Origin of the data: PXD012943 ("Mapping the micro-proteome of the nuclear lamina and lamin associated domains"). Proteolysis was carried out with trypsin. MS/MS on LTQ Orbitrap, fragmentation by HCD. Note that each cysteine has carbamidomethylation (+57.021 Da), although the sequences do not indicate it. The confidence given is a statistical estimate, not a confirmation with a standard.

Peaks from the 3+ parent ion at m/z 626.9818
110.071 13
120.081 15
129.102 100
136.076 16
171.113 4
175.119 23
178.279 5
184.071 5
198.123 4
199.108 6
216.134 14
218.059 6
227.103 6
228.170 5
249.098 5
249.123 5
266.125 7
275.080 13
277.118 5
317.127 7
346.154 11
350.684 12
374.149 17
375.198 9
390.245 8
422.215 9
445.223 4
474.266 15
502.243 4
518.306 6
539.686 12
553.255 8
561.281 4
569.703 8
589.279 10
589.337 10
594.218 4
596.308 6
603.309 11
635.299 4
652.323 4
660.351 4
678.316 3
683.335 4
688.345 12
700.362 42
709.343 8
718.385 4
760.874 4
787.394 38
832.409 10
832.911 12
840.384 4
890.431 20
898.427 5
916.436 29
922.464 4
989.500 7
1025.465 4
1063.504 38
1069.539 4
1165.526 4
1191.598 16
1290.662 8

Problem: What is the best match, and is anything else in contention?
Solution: SKGCGVVKFESPEVAER 0.99

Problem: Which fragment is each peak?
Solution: imm(F) 120.081, int. VA 171.113, y1 175.119, b2-18 198.123, b2-17 199.108, b2 216.134, int. GC 218.059, int. PE 227.103, int. VK 228.170, int. FE-28 249.123, int. GCG 275.080, int. FE 277.118, int. CGV 317.127, int. KGC 346.154, y6^2 350.684, int. GCGV 374.149, y3 375.198, y4 474.266, a6 561.281, b6 589.279, y10^2 596.308, y5 603.309, a7 660.351, y6-17 683.335, b7 688.345, y6 700.362, y7 787.394, y15^2 832.409, y15^2 M+1 832.911, y8-18 898.427, y8 916.436, y9 1063.504, y10 1191.598, y11 1290.662
Another precursor seems to contribute: HQGVMVGMGQKDSYVGDEAQSKR/4 at m/z 627.55, with b2 266.125, y3 390.245, b4 422.215, y4 518.306, b5 553.255, y5 589.337, b6 652.323, b7 709.343, y6 718.385, b8 840.384, y8 890.431, y9 989.500, b10 1025.465